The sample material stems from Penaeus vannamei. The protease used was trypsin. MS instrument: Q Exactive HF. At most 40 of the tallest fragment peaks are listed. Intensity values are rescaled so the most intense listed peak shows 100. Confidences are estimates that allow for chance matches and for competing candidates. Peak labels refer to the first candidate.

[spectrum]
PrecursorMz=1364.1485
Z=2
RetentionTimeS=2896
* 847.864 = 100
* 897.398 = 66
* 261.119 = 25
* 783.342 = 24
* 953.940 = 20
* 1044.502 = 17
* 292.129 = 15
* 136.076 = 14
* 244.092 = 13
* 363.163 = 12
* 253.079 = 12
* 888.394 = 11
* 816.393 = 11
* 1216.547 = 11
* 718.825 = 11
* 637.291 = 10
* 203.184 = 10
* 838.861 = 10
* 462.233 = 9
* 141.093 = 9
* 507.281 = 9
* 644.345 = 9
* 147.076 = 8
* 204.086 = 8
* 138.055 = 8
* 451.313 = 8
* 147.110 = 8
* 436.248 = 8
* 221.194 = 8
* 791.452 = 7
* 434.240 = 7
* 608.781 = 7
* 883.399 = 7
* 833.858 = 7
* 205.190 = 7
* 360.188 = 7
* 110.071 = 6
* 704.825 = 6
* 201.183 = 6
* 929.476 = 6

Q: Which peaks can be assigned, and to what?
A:
847.86	b13^2
897.40	b14^2
261.12	y2
783.34	b12^2
953.94	b15^2
1044.50	b7
292.13	int(AGY)
136.08	Imm-Y
244.09	y2-17
363.16	int(AGYA)
888.39	b14-18^2
816.39	b5
1216.55	b9
718.83	b11^2
838.86	b13-18^2
507.28	b2
644.35	b3
147.08	y1
436.25	b1
360.19	y3
110.07	Imm-H
929.48	b6

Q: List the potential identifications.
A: (itraq8)-MAHGDLDGDGYEEVIVAGYAVNQ
Conf.: 0.99